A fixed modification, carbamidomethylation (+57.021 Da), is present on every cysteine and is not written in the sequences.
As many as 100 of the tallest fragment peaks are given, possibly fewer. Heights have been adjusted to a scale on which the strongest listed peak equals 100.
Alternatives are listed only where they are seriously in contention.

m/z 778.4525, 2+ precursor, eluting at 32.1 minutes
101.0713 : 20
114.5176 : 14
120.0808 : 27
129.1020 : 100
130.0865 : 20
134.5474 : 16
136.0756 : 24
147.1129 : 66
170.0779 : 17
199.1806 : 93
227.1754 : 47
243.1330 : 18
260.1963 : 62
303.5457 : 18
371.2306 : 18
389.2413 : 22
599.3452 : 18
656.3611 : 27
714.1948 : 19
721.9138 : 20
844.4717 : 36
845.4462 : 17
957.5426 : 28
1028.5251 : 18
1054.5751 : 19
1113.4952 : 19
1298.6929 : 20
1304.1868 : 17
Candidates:
1. LLEDKINEVIELK [near certain]
Modified residues: none
Intensity explained: 71%
Backbone bonds with an ion: 8 of 12
Species: Anncaliia algerae
Observed mass: 1554.890 Da
Order taken from the database: E3-K5, N7-V9
Fragment annotation:
y1-H2O: 129.1020
y1-NH3: 130.0865
y1: 147.1129
a2: 199.1806
b2: 227.1754
int LE: 243.1330
y2: 260.1963
y3-H2O: 371.2306
y3: 389.2413
b5: 599.3452
y11-H2O^2+: 656.3611
y12^2+: 721.9138
y7: 844.4717
y8: 957.5426
b9: 1054.5751

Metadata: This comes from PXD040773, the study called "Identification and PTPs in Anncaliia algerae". Source organism: Anncaliia algerae. The sample: material: purified polar tubes from germinated spores; extract: sequential extract: 2.5% SDS, then 2.5% SDS with 100 mM DTT. Proteins were subjected to digestion with trypsin. Measured on Q Exactive HF (HCD).